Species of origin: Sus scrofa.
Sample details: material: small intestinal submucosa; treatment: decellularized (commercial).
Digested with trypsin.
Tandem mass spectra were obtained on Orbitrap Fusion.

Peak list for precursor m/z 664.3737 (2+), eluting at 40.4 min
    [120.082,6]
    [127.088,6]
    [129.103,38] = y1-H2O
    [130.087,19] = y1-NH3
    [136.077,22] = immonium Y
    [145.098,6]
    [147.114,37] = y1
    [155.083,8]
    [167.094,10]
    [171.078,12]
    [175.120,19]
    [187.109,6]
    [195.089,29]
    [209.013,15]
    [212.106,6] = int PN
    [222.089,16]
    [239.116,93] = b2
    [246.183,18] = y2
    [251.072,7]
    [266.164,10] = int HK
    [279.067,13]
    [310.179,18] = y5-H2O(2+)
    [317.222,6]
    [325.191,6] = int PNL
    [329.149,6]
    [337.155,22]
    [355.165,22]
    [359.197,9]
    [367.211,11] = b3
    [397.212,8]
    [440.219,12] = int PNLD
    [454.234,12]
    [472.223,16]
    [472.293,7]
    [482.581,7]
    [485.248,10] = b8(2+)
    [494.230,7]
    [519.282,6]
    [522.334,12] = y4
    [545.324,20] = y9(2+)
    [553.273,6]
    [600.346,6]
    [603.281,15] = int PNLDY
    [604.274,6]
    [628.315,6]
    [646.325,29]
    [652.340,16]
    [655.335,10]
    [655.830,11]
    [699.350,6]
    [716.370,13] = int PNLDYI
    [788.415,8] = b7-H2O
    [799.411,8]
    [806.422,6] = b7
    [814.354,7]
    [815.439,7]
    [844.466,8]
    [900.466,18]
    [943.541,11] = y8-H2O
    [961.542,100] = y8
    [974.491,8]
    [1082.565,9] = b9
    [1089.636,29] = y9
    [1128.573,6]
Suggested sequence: THKPNLDYIVK - very strong
Residues whose order the peaks leave open: T1-H2, P4-D7